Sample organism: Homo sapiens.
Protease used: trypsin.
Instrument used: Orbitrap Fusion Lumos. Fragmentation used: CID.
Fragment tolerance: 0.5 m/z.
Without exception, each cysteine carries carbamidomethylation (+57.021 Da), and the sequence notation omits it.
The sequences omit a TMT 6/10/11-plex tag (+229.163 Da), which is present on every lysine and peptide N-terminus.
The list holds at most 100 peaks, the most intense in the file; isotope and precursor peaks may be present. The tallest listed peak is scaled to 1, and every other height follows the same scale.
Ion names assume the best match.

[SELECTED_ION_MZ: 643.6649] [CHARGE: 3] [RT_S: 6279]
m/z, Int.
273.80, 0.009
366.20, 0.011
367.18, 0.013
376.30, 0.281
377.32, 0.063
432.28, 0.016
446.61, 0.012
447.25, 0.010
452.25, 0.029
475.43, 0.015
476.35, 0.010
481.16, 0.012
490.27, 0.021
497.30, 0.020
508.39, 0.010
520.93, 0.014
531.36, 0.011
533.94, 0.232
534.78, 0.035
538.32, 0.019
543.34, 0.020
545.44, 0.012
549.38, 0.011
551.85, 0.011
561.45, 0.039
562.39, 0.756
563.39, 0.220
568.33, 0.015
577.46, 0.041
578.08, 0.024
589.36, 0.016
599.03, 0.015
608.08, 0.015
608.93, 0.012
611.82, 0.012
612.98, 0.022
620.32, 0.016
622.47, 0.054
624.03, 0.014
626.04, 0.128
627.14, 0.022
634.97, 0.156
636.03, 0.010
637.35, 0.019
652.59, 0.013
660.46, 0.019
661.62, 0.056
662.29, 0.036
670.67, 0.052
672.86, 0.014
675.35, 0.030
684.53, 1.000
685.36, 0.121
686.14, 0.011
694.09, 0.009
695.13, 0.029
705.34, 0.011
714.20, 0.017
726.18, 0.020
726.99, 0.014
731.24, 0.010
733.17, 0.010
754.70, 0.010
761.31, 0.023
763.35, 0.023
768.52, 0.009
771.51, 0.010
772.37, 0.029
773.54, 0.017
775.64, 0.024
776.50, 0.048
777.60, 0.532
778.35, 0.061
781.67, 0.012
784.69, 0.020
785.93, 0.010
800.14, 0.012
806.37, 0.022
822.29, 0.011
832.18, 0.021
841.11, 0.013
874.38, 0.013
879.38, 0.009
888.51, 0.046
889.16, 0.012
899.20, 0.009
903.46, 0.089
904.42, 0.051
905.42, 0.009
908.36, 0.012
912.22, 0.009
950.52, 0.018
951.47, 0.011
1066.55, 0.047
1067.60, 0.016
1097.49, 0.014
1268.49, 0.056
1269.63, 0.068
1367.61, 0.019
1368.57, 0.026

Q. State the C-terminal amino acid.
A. Lysine [K].

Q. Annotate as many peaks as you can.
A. 376.30 is y1; 377.32 is y1 isotope; 452.25 is b6++; 533.94 is b7++; 562.39 is y2; 563.39 is y2 isotope; 577.46 is b8++; 626.04 is b9-H2O++; 634.97 is b9++ or y8-H2O++; 675.35 is b10-H2O++; 684.53 is b10++; 772.37 is b5; 773.54 is b5 isotope; 776.50 is y4; 777.60 is b11++; 903.46 is b6; 904.42 is b6 isotope; 1066.55 is b7; 1067.60 is b7 isotope; 1268.49 is b9; 1269.63 is y8-NH3

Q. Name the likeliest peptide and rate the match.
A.
* QGLDEMYSDVWK - 99%

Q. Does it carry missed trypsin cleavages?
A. No missed sites.

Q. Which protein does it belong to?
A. RUN and FYVE domain-containing protein 1 (RUFY1, Q96T51), residues 394 to 405.

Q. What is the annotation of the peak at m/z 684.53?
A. At m/z 684.53 the ion is b10++, which denotes the first 10 residues (QGLDEMYSDV), charge 2+.